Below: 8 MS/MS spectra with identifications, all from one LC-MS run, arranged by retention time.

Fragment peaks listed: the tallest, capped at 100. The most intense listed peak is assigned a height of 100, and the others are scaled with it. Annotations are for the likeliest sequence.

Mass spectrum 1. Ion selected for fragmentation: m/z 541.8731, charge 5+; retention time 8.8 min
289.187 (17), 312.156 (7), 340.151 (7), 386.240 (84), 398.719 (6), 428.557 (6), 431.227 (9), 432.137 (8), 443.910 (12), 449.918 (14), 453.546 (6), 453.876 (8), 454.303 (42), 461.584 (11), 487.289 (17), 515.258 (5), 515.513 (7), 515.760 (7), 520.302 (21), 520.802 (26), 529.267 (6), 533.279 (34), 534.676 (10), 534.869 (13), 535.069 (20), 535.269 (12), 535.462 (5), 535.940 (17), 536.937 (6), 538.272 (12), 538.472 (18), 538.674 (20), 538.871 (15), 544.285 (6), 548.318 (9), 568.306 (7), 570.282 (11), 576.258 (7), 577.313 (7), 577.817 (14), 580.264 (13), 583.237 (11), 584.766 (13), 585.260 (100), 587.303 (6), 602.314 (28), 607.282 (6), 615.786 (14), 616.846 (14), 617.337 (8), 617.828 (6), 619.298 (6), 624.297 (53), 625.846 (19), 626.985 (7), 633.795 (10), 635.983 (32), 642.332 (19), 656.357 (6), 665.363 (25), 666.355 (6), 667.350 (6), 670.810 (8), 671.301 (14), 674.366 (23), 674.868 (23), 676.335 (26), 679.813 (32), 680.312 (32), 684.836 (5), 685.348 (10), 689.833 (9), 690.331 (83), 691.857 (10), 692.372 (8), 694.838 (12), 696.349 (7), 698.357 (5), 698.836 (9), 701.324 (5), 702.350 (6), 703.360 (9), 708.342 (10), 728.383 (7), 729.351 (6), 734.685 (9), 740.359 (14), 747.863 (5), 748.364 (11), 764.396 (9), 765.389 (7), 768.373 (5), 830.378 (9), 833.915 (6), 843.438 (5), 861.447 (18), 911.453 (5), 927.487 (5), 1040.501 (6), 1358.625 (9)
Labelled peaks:
289.187 → y3
386.240 → y4
487.289 → y5
602.314 → y6
703.360 → y7
577.313 → y12++
625.846 → y13++
674.366 → y14++
449.918 → y14+++
432.137 → b4
580.264 → b11++
615.786 → b12++
1358.625 → b13
679.813 → b13++
453.546 → b13+++
635.983 → b19+++
740.359 → b22+++
685.348 → y7-H2O
911.453 → y10-NH3
568.306 → y12-H2O++
616.846 → y13-H2O++
617.337 → y13-NH3++
665.363 → y14-H2O++
670.810 → b13-H2O++
671.301 → b13-NH3++
538.272 → precursor-H2O^5
538.472 → precursor-NH3^5
548.318 → int. PPPKGA
453.876 → b13+++ isotope
538.674 → precursor-NH3^5 isotope
538.871 → precursor-NH3^5 2nd isotope
674.868 → y14++ isotope
680.312 → b13++ isotope
Proposed peptide: SDNDTKKPTGDAQPPPKGAPTDTPAAK
Est. probability: 0.90
Also possible: n/a
Calculated mass: 2704.3304 Da
Error: -0.5 ppm
Share of listed intensity explained: 39%
Bonds covered: 12 of 26

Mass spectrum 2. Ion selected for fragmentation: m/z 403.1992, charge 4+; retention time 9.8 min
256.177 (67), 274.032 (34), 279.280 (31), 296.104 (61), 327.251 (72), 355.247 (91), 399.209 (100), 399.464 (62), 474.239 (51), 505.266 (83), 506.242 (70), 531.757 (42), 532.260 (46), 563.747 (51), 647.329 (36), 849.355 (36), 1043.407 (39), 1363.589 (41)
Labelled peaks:
506.242 → y8++
563.747 → y9++
256.177 → b2
355.247 → b3
474.239 → y8-CH4SO++
327.251 → a3
Proposed peptide: RVVEDGDRPM(+15.99)TYR
Est. probability: 0.90
Also possible: n/a
Calculated mass: 1608.7678 Da
Error: -0.1 ppm
Share of listed intensity explained: 40%
Bonds covered: 4 of 12
Source protein: 1,4-alpha-glucan branching enzyme GlgB (glgB, Q1D654)
Residues: 263-275
Protein's organism: Myxococcus xanthus

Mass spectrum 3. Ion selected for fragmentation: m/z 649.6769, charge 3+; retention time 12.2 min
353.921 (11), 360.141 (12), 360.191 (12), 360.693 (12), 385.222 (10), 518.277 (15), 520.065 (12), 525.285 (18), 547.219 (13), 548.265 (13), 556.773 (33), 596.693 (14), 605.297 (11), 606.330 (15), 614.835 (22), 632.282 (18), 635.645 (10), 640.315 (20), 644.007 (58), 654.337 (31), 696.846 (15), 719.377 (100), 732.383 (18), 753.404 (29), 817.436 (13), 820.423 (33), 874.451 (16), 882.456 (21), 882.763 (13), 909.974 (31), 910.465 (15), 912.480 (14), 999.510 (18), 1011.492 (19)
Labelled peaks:
719.377 → y6
360.191 → y6++
820.423 → y7
518.277 → y9++
696.846 → y12++
732.383 → y13++
817.436 → y15++
874.451 → y16++
909.974 → y17++
385.222 → b4
912.480 → b9
999.510 → b10
614.835 → b12++
605.297 → y5-NH3
644.007 → precursor-NH3+++
Proposed peptide: KANAVAVEESKTPPYSQK
Est. probability: 0.99
Also possible: n/a
Calculated mass: 1946.0109 Da
Error: -1.0 ppm
Share of listed intensity explained: 54%
Bonds covered: 10 of 17
Source protein: Uncharacterized protein (MXAN_1708, Q1DBL4)
Residues: 202-219
Protein's organism: Myxococcus xanthus

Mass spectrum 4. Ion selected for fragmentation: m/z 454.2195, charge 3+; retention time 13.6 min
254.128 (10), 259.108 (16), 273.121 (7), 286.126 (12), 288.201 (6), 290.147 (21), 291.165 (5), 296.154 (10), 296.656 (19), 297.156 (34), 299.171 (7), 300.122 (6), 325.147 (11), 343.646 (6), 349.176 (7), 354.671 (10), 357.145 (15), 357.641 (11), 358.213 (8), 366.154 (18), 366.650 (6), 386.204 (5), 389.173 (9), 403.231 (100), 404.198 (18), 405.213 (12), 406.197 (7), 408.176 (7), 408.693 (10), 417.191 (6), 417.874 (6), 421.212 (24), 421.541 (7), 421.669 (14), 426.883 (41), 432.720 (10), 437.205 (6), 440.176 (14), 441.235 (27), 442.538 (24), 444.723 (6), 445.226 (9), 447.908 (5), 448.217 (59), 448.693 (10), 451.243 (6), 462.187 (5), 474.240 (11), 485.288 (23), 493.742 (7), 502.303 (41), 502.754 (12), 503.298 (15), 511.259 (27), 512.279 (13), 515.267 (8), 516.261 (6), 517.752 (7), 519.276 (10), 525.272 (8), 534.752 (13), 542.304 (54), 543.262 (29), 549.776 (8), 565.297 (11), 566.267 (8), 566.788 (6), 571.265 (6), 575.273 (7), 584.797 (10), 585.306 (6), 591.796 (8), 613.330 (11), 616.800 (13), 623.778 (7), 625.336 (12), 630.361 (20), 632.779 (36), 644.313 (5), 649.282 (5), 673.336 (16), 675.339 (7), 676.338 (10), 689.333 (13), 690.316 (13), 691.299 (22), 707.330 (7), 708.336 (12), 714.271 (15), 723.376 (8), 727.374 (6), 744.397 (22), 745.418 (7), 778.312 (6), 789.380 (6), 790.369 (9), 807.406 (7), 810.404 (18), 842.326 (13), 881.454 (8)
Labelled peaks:
290.147 → y2
403.231 → y3
502.303 → y4
630.361 → y5
744.397 → y6
881.454 → y7
441.235 → y7++
543.262 → y9++
616.800 → y10++
366.154 → b6++
273.121 → y2-NH3
386.204 → y3-NH3
613.330 → y5-NH3
727.374 → y6-NH3
432.720 → y7-NH3++
534.752 → y9-NH3++
584.797 → y10-CH4SO++
259.108 → b2-NH3
462.187 → b4-H2O
300.122 → b5-H2O++
714.271 → b6-NH3
357.145 → b6-H2O++
357.641 → b6-NH3++
842.326 → b7-NH3
421.669 → b7-NH3++
448.217 → precursor-H2O+++
Proposed peptide: QFGM(+15.99)HNQVLDR
Est. probability: 0.99
Also possible: n/a
Calculated mass: 1359.6354 Da
Error: +1.0 ppm
Share of listed intensity explained: 37%
Bonds covered: 8 of 10
Source protein: Periplasmic chaperone PpiD (MXAN_2644, Q1D910)
Residues: 86-96
Protein's organism: Myxococcus xanthus

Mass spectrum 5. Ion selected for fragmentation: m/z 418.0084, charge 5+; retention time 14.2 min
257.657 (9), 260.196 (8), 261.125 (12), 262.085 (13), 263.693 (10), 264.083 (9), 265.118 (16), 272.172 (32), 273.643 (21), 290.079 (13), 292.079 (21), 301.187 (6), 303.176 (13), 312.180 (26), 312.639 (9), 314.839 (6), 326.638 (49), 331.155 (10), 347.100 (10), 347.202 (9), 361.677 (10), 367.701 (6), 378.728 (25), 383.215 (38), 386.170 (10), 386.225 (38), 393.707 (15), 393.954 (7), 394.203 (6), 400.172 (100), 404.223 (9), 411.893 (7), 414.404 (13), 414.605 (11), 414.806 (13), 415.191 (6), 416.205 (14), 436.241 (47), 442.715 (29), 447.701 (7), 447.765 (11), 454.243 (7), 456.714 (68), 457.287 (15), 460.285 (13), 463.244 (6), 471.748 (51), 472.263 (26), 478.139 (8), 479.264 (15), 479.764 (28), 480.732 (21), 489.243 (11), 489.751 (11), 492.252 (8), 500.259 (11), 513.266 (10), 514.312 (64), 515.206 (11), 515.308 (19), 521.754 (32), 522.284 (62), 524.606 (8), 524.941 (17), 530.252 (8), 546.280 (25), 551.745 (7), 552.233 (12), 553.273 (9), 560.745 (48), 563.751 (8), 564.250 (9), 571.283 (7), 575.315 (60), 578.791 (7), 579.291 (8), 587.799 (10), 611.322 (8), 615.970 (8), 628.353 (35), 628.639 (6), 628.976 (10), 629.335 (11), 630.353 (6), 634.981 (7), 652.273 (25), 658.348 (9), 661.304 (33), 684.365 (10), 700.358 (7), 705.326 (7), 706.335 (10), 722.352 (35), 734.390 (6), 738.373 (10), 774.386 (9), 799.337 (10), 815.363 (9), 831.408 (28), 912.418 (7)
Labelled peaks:
514.312 → y4
257.657 → y4++
628.353 → y5
378.728 → y6++
436.241 → y7++
314.839 → y8+++
522.284 → y9++
587.799 → y10++
524.606 → y13+++
515.206 → b6
652.273 → b7
326.638 → b7++
799.337 → b8
400.172 → b8++
912.418 → b9
456.714 → b9++
611.322 → y5-NH3
463.244 → y8-NH3++
578.791 → y10-H2O++
579.291 → y10-NH3++
447.701 → b9-H2O++
563.751 → b11-H2O++
414.404 → precursor-H2O^5
414.605 → precursor-NH3^5
454.243 → int. KNPN
414.806 → precursor-NH3^5 isotope
564.250 → b11-H2O++ isotope
Proposed peptide: PSGSADHFLMTADKNPNRK
Est. probability: 0.90
Also possible: n/a
Calculated mass: 2085.0062 Da
Error: -0.3 ppm
Share of listed intensity explained: 36%
Bonds covered: 10 of 18
Probable co-eluting peptide: MC(+57.02)EGLDYAHR (3+, m/z 417.85): b2 292.079, y2 312.180, y3 383.215, b4 478.139, y4 546.280, y5 661.304, y6 774.386, y7 831.408

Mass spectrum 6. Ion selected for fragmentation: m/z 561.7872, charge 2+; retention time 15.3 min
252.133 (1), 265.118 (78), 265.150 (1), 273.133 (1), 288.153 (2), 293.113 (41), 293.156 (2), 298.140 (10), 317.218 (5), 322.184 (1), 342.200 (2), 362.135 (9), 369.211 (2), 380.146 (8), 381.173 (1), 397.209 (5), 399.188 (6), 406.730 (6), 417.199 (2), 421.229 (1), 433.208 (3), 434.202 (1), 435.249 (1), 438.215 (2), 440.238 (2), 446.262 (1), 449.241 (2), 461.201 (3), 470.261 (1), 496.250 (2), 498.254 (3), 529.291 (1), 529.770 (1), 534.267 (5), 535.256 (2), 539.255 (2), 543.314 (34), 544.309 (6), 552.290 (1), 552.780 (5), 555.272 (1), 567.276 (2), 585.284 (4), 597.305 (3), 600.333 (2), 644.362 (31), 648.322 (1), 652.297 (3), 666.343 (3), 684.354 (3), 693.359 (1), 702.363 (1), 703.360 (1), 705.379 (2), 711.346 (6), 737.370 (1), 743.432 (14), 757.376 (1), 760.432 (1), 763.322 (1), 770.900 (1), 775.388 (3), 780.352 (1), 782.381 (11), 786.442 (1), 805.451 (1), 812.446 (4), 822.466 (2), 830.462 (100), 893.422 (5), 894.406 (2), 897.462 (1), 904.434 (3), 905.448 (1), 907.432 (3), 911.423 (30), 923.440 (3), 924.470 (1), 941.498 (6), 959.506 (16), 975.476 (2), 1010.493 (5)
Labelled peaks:
317.218 → y3
446.262 → y4
543.314 → y5
644.362 → y6
743.432 → y7
830.462 → y8
959.506 → y9
293.113 → b2
380.146 → b3
812.446 → y8-H2O
406.730 → y8-H2O++
941.498 → y9-H2O
362.135 → b3-H2O
461.201 → b4-H2O
265.118 → a2
552.780 → precursor-H2O++
298.140 → int. PEA
397.209 → int. PEAV
399.188 → int. TPEA
417.199 → int. ESVT
Proposed peptide: YESVTPEAVK
Est. probability: 0.99
Also possible: n/a
Calculated mass: 1121.5605 Da
Error: -0.5 ppm
Share of listed intensity explained: 70%
Bonds covered: 7 of 9

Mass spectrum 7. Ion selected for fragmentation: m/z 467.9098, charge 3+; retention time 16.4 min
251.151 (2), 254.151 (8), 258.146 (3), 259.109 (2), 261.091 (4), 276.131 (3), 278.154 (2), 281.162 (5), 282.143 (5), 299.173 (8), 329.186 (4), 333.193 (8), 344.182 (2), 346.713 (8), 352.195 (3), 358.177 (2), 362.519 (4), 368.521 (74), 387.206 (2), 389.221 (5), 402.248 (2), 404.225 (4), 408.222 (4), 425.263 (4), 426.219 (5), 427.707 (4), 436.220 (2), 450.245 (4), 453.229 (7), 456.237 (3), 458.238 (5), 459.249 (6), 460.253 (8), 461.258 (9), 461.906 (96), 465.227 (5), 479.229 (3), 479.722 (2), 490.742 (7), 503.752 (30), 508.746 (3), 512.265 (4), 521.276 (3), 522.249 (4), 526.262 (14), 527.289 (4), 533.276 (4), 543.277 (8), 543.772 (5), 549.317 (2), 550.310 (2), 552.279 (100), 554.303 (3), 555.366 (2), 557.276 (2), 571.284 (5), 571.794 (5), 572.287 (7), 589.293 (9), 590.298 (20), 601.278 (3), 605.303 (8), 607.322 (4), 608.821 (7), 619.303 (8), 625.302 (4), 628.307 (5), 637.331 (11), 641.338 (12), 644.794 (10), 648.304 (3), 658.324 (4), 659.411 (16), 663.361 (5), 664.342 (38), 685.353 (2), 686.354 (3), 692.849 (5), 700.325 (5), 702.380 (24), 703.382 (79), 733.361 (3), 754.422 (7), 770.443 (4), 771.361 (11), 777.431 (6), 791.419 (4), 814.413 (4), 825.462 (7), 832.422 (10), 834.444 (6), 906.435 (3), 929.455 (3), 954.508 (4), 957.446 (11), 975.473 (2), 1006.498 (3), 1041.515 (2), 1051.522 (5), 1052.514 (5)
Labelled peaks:
333.193 → y2
404.225 → y3
533.276 → y4
648.304 → y5
453.229 → y7++
1006.498 → y8
503.752 → y8++
552.279 → y9++
368.521 → y9+++
608.821 → y10++
637.331 → y11++
299.173 → b3
754.422 → b7
628.307 → b11++
387.206 → y3-NH3
543.277 → y9-H2O++
281.162 → b3-H2O
282.143 → b3-NH3
426.219 → b8-H2O++
490.742 → b9-H2O++
1051.522 → b10-H2O
526.262 → b10-H2O++
619.303 → b11-H2O++
461.906 → precursor-H2O+++
571.284 → int. PTTRD
700.325 → int. PTTRDE
Proposed peptide: QGLPTTRDEAWK
Est. probability: 0.99
Also possible: n/a
Calculated mass: 1400.7048 Da
Error: +2.0 ppm
Share of listed intensity explained: 47%
Bonds covered: 10 of 11
Source protein: FeS assembly protein SufD (sufD, Q1DD58)
Residues: 42-53
Protein's organism: Myxococcus xanthus

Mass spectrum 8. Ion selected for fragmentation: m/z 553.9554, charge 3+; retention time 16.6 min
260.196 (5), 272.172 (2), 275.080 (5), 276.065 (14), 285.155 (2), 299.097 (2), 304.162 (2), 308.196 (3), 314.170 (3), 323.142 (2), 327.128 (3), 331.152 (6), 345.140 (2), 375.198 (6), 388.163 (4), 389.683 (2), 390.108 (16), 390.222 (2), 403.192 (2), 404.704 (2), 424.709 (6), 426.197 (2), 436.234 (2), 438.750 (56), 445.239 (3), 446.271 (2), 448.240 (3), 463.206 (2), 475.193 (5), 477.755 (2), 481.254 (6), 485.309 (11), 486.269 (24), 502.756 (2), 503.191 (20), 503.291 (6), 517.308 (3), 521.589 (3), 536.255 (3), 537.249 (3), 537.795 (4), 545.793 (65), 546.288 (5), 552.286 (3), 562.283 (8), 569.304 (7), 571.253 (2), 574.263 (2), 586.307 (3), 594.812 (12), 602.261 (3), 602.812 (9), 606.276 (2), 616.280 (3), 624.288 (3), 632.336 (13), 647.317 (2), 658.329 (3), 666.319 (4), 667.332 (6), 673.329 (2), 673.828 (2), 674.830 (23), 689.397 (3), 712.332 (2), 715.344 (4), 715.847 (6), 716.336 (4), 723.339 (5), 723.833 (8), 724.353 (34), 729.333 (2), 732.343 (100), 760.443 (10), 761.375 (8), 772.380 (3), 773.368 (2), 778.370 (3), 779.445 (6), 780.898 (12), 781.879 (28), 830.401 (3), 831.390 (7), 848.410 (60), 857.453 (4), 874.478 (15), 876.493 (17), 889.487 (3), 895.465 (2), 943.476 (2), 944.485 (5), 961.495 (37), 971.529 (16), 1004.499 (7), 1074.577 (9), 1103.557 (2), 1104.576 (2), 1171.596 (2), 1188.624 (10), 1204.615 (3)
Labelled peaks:
446.271 → y4
517.308 → y5
632.336 → y6
445.239 → y8++
1004.499 → y9
502.756 → y9++
1103.557 → y10
552.286 → y10++
1204.615 → y11
602.812 → y11++
667.332 → y12++
724.353 → y13++
780.898 → y14++
436.234 → y8-H2O++
658.329 → y12-H2O++
715.344 → y13-H2O++
715.847 → y13-NH3++
772.380 → y14-NH3++
Proposed peptide: VLNETVDEKDASALR
Est. probability: 0.90
Also possible: n/a
Calculated mass: 1658.8475 Da
Error: -1.9 ppm
Share of listed intensity explained: 13%
Bonds covered: 10 of 14
Source protein: Serine/threonine kinase family protein (MXAN_0018, Q1DGC2)
Residues: 430-444
Protein's organism: Myxococcus xanthus
Probable co-eluting peptide: VVDC(+57.02)NLISEEKAER (3+, m/z 554.61): y2 304.162, b3 314.170, y3 375.198, y4 503.291, y6 761.375, y7 848.410, y8 961.495, y9 1074.577, y10 1188.624

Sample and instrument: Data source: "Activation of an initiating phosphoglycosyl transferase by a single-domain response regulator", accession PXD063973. The sample under study is from Myxococcus xanthus DK 1622. Sample details: strain: DK1622 background; material: cells. The proteins were cleaved with trypsin. MS2 spectra: HCD, acquired on Orbitrap Exploris 480.